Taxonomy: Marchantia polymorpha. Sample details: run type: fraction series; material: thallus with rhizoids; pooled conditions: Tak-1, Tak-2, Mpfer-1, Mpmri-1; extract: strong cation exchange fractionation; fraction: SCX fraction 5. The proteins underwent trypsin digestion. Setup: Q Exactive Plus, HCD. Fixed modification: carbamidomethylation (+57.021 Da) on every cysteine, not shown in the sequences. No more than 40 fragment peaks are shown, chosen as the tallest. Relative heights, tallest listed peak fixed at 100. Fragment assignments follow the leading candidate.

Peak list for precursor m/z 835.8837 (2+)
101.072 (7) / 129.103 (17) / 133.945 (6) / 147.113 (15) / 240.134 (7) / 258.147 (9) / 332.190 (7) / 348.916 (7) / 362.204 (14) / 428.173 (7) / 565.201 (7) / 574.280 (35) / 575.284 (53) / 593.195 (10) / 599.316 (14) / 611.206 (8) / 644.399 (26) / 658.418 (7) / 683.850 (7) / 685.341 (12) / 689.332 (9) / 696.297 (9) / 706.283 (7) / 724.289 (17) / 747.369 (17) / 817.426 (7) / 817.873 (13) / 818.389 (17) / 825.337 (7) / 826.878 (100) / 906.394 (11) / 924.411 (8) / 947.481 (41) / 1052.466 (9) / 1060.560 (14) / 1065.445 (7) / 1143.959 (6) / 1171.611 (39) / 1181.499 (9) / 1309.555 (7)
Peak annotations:
y1 +K	147.113
y3 +SQ	362.204
y6 +QEQ	747.369
y8 +TV	947.481
y9 +L	1060.560
y10++ +H	599.316
y12++ +GD	685.341
b6	611.206
b7 +L	724.289
b8 +T	825.337
b9 +V	924.411
b10 +Q	1052.466
b11 +E	1181.499
b12 +Q	1309.555
y1-H2O	129.103
y2-NH3	258.147
b6-H2O	593.195
b7-H2O	706.283
b9-H2O	906.394
a7	696.297
parent-H2O++	826.878
Q immonium	101.072
Candidate: EGDGDHLTVQEQSQK
Est. probability: 0.99
Also possible: none
Mods: none
Elemental formula: C67H107N21O29
Calculated monoisotopic mass: 1669.7544 Da
Error: -0.9 ppm
Bonds covered: 10 of 14
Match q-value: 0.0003
Observed mass: 1669.753 Da
Residues whose order the peaks leave open: E1-D3, G4-D5, S13-Q14